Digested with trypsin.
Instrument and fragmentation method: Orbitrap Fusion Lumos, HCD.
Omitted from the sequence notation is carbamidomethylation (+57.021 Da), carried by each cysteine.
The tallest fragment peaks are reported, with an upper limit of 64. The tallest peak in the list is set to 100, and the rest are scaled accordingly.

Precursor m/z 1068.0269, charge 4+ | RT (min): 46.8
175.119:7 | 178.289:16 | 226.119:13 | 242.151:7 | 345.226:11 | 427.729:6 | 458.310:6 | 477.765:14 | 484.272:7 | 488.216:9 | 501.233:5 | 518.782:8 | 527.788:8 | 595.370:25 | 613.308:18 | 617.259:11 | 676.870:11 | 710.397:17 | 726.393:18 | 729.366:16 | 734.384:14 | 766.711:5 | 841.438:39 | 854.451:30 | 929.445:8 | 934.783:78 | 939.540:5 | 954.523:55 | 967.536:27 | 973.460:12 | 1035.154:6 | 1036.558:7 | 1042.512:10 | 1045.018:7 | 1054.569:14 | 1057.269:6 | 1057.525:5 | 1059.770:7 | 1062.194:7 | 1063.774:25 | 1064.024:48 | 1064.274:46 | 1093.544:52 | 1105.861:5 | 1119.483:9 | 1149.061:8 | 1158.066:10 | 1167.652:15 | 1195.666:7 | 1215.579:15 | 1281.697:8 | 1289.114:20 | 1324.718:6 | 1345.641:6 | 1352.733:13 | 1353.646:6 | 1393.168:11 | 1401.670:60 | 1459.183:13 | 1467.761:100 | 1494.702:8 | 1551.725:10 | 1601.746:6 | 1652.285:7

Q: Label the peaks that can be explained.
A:
175.119,y1 +R
345.226,y3 +GL
458.310,y4 +L
595.370,y5 +H
710.397,y6 +D
841.438,y7 +M
954.523,y8 +I
477.765,y8²⁺
1195.666,y10 +QI
1324.718,y11 +E
1045.018,y17²⁺
1093.544,y18²⁺ +P
729.366,y18³⁺
1158.066,y19²⁺ +E
1215.579,y20²⁺ +D
1289.114,y21²⁺ +F
1401.670,y23²⁺ +PQ
934.783,y23³⁺
1459.183,y24²⁺ +D
1494.702,y25²⁺ +A
1551.725,y26²⁺ +N
613.308,b6
726.393,b7 +L
854.451,b8 +Q
427.729,b8²⁺
967.536,b9 +L
484.272,b9²⁺
1054.569,b10 +S
527.788,b10²⁺
1167.652,b11 +L
1281.697,b12 +N
1352.733,b13 +A
676.870,b13²⁺
1467.761,b14 +D
734.384,b14²⁺
1042.512,b19²⁺
1601.746,b28²⁺
1105.861,b29³⁺ +I
1149.061,y19-H2O²⁺
1036.558,b10-H2O
518.782,b10-H2O²⁺
939.540,a9
1063.774,parent-NH3⁴⁺
226.119,int PQ
242.151,int LQ
488.216,int DPQF
617.259,int PQFDE
1064.024,parent-NH3⁴⁺ isotope
1064.274,parent-NH3⁴⁺ 2nd isotope

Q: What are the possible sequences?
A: GRNEGVLQLSLNADPQFDEPPKESYCEQIIMDHLGLR, 0.99

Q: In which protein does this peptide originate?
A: Protein YhgF (yhgF, P46837), residues 229 to 265.

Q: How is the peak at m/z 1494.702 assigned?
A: The annotation at m/z 1494.702 is y25²⁺, which stands for the last 25 residues (ADPQFDEPPKESYCEQIIMDHLGLR), charge 2+.

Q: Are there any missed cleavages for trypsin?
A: No cut occurred after R2 and K22, so the count is 2.